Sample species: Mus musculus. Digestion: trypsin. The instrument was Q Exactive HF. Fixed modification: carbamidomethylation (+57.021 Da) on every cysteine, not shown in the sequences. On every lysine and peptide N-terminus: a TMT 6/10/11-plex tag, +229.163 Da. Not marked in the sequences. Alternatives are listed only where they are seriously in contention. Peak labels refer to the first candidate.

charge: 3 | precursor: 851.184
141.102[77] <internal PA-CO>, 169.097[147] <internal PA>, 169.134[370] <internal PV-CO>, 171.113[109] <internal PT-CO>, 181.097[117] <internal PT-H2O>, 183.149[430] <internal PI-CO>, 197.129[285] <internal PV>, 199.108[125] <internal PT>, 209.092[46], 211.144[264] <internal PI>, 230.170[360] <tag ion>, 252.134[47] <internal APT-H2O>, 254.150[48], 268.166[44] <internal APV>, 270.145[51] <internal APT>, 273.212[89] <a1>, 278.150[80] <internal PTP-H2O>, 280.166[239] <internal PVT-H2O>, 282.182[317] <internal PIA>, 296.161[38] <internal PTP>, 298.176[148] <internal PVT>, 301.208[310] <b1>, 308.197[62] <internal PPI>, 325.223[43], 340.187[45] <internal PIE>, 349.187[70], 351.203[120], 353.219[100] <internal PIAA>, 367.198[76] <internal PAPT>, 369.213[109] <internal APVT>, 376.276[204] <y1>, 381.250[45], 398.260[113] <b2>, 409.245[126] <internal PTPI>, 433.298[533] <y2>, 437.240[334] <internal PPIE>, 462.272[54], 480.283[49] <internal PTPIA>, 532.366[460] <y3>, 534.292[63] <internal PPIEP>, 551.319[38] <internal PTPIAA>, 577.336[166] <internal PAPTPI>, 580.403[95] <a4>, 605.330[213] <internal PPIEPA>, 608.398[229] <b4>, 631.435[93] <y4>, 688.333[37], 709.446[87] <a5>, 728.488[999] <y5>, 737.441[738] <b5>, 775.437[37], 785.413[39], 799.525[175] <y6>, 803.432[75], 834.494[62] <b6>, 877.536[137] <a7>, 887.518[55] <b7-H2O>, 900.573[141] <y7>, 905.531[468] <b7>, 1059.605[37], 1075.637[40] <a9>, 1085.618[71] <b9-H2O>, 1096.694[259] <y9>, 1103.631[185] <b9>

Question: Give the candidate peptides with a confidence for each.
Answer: APPIEPAPTPIAAPVTAPVVGK, probability 99%

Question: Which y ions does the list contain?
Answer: y1, y2, y3, y4, y5, y6, y7 and y9.

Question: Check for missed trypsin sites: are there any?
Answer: Missed cleavages: none.